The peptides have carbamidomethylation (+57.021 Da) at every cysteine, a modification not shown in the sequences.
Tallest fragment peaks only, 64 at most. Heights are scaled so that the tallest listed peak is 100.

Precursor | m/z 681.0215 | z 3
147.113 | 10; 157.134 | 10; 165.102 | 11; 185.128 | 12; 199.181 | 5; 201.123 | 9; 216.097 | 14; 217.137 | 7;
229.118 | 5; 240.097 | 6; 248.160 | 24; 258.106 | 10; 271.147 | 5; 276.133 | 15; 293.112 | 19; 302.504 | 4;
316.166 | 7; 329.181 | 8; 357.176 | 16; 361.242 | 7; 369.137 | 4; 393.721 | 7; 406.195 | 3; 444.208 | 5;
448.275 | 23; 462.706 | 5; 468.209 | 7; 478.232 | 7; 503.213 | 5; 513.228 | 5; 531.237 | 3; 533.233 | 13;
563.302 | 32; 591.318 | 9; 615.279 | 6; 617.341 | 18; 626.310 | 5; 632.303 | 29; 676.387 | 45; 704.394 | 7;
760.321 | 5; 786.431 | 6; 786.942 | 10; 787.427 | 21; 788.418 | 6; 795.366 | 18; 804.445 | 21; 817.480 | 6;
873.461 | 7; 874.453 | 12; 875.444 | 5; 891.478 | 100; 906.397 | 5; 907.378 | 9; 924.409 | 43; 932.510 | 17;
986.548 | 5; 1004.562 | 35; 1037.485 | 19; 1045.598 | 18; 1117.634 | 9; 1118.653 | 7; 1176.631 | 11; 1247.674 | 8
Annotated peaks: 147.11 [y1], 248.16 [y2], 361.24 [y3], 448.28 [y4], 563.30 [y5], 676.39 [y6], 804.45 [y7], 891.48 [y8], 1004.56 [y9], 276.13 [b2], 533.23 [b4], 632.30 [b5], 795.37 [b6], 924.41 [b7], 1037.49 [b8], 786.43 [y7-H2O], 393.72 [y7-H2O^2], 873.46 [y8-H2O], 874.45 [y8-NH3], 986.55 [y9-H2O], 615.28 [b5-NH3], 906.40 [b7-H2O], 907.38 [b7-NH3], 201.12 [int(LS)], 216.10 [int(SQ)], 229.12 [int(EV)], 240.10 [int(QE-H2O)], 258.11 [int(QE)], 293.11 [int(YE)], 329.18 [int(LSQ)], 357.18 [int(QEV)], 406.20 [int(YEL)], 444.21 [int(SQLD)]
Putative peptide: FQQEVYELLSQLDSITK (99%)
Formula: C92H145N21O31; Mass error: +0.6 ppm; Bonds covered: 14 of 16; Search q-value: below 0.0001; Protein: Paramyosin (100114679, A0A7M7H8N9); Location: 152-168

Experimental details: The sample was obtained from Nasonia vitripennis. Enzyme: trypsin. Instrument used: Q Exactive HF.